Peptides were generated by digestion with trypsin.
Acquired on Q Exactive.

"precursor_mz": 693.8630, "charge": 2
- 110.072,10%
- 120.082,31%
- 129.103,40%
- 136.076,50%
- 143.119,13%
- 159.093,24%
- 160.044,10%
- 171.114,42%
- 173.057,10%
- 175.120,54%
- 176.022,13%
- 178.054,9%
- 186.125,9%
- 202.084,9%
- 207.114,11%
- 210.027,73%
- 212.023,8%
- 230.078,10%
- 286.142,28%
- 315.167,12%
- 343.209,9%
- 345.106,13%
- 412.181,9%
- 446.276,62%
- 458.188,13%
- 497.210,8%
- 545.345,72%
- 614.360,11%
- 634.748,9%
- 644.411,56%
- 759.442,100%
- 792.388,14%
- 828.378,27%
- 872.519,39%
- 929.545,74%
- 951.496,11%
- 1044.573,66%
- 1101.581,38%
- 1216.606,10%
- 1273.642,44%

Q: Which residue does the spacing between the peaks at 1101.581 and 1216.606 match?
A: A residue mass of 115.027, that of aspartate (D), matches the observed gap of 115.025.

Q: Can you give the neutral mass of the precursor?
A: Neutral mass = 2 × (m/z − 1.00728) = 1385.711 Da.

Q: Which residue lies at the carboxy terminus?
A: The residue is arginine (R).

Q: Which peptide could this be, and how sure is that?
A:
- LGDGN[+0.9840]GLDVVSAIR (99%)

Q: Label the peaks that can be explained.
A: 175.12 (y_1), 446.28 (y_4), 545.35 (y_5), 644.41 (y_6), 759.44 (y_7), 872.52 (y_8), 929.55 (y_9), 1044.57 (y_10), 1101.58 (y_11), 1216.61 (y_12), 1273.64 (y_13), 171.11 (b_2), 286.14 (b_3), 458.19 (b_5), 143.12 (a_2), 173.06 (GD internal), 230.08 (GDG internal), 345.11 (GDGN[+0.9840] internal)

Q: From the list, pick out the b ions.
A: b2, b3 and b5.

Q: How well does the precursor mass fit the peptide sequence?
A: -2.6 ppm, based on a calculated m/z of 693.8648.